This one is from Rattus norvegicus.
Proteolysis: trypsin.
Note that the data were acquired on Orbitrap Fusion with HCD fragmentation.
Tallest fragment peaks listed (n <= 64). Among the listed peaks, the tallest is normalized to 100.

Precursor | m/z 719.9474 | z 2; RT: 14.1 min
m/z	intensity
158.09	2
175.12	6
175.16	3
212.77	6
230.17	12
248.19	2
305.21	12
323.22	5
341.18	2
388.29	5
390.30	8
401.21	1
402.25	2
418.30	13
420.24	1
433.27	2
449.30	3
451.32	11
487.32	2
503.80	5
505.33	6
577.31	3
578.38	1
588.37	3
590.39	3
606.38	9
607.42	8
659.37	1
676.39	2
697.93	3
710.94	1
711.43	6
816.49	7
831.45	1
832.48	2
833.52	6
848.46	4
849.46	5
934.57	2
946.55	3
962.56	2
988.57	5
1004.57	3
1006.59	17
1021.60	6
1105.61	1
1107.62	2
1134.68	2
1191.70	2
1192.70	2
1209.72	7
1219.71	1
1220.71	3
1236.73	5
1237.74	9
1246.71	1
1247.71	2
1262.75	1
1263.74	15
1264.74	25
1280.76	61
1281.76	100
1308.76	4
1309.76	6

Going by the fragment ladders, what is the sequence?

In neutral form, the 2+ precursor at m/z 719.9474 has a mass of 1437.880 Da.

Beginning at water plus a proton (19.018), read the y ions from the C-terminus:
y1 451.32: +432.30 = K(+304.21)
y2 607.42: +156.10 = R
y4 833.52: +226.10 = possibly E + P
y5 934.57: +101.05 = T
y6 1021.60: +87.03 = S
What is left from the last y ion to MH+: 417.29 = L/I with the terminal +304.21

b fragments, read from the N-terminus, starting with one proton (1.007):
b1 418.30: +417.29 = L/I with the terminal +304.21
b2 505.33: +87.03 = S
b3 606.38: +101.05 = T
b5 832.48: +226.10 = possibly E + P
b6 988.57: +156.09 = R
(MH+ - H2O) less the final b ion: 432.31 = K(+304.21)

Partial sequence: (+304.21)-LST<226.10>RK(+304.21). Each L may be isoleucine.

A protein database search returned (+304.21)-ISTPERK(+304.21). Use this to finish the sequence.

PE weighs 226.095, for the gap of 226.10.
Whole peptide: calculated 1437.880 Da, measured 1437.880.

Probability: 0.95
Interpreted peaks: 451.32 is y1; 607.42 is y2; 833.52 is y4; 934.57 is y5; 1021.60 is y6; 418.30 is b1; 505.33 is b2; 606.38 is b3; 832.48 is b5; 988.57 is b6; 590.39 is y2-NH3; 816.49 is y4-NH3; 1004.57 is y6-NH3; 487.32 is b2-H2O; 588.37 is b3-H2O; 390.30 is a1; 578.38 is a3; 710.94 is prec-H2O 2+; 711.43 is prec-NH3 2+; 305.21 is cleaved tag